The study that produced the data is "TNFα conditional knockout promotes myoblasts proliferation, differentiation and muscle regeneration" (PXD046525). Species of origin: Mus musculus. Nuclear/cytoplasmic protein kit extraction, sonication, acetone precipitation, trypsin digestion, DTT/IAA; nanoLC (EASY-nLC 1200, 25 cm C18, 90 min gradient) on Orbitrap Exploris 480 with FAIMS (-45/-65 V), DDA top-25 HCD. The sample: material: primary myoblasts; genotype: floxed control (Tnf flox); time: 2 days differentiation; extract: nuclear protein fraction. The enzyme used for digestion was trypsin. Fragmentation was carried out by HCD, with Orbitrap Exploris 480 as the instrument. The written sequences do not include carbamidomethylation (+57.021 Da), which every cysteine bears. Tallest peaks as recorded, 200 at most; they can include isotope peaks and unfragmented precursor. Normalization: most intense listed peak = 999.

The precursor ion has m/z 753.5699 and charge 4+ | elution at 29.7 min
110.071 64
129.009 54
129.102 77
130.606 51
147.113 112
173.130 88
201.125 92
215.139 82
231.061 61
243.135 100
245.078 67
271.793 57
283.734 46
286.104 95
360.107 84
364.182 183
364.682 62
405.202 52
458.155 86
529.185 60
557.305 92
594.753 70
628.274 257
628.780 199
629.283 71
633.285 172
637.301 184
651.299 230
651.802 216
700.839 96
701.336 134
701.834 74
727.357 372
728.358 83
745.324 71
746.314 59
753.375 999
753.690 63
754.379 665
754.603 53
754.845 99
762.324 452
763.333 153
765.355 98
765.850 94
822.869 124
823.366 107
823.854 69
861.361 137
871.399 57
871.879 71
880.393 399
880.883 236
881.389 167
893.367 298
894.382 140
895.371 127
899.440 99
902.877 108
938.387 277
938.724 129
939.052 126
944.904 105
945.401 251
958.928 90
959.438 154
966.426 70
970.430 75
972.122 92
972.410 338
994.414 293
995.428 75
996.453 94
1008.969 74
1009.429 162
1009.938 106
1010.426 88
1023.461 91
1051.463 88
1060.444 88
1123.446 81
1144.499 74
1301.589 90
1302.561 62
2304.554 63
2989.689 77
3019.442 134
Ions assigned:
  147.113 y(1) +K
  405.202 y(3) +EE
  633.285 y(5) +NN
  762.324 y(6) +E
  893.367 y(7) +M
  994.414 y(8) +T
  1123.446 y(9) +E
  959.438 b(7)
  594.753 b(10) 2+ +GDG
  1301.589 b(11) +I
  651.299 b(11) 2+
  700.839 b(12) 2+ +V
  765.355 b(13) 2+ +E
  822.869 b(14) 2+ +D
  880.393 b(15) 2+ +D
  944.904 b(16) 2+ +E
  1009.429 b(17) 2+ +E
  129.102 y(1)-H2O
  871.879 b(15)-NH3 2+
  110.071 H immonium
  651.802 b(11) 2+ isotope
  701.336 b(12) 2+ isotope
  701.834 b(12) 2+ 2nd isotope
  763.333 y(6) isotope
  765.850 b(13) 2+ isotope
  823.366 b(14) 2+ isotope
  1009.938 b(17) 2+ isotope
Best candidate: WTHDKYQGDGIVEDDEETMENNEEK
P(correct): 0.99
Modified residues: none
Calculated mass: 3010.2411 Da
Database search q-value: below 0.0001
Organism: Mus musculus